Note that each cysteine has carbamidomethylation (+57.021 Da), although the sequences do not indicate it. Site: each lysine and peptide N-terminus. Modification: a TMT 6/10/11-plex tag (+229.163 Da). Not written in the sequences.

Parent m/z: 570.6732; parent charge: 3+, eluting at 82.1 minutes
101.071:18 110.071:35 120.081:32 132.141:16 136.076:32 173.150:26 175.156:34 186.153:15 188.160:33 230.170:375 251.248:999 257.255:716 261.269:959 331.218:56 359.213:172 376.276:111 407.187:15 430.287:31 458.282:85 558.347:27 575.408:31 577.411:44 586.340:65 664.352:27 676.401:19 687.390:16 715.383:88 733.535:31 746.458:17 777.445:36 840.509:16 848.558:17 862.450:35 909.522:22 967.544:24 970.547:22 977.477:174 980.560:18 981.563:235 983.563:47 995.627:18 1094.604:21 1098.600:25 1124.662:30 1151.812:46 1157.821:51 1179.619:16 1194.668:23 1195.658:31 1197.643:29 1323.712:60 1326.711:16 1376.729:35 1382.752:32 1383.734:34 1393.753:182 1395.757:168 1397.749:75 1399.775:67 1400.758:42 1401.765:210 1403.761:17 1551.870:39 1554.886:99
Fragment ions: y1 +K = 376.276; y2 +K = 733.535; y3 +D = 848.558; y4 +F = 995.627; y5 +E = 1124.662; y7²⁺ +VQ = 676.401; b1 +E = 359.213; b2 +V = 458.282; b3 +Q = 586.340; b4 +E = 715.383; b5 +F = 862.450; b6 +D = 977.477; a1 = 331.218; a2 = 430.287; a3 = 558.347; a4 = 687.390; imm Q = 101.071; imm F = 120.081; whole tag = 230.170
Peptide: EVQEFDKK, confident
Elemental formula: C69[13C]12H131N14[15N]3O22 | Theoretical neutral mass: 1708.9968 Da | Error: +0.6 ppm | Matched intensity: 23% | Backbone bonds with an ion: 7 of 7 | Protein match: Mitochondrial pyruvate carrier (MGAL_10B051682, A0A8B6DV68) | Residues: 138-145 | Taxon: Mytilus galloprovincialis | Observed mass: 1708.998 Da | Stretches of unproven order: none

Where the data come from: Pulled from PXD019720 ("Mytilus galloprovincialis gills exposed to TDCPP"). Organism(s): Mytilus galloprovincialis. Protease: trypsin. The data come from LTQ Orbitrap Elite.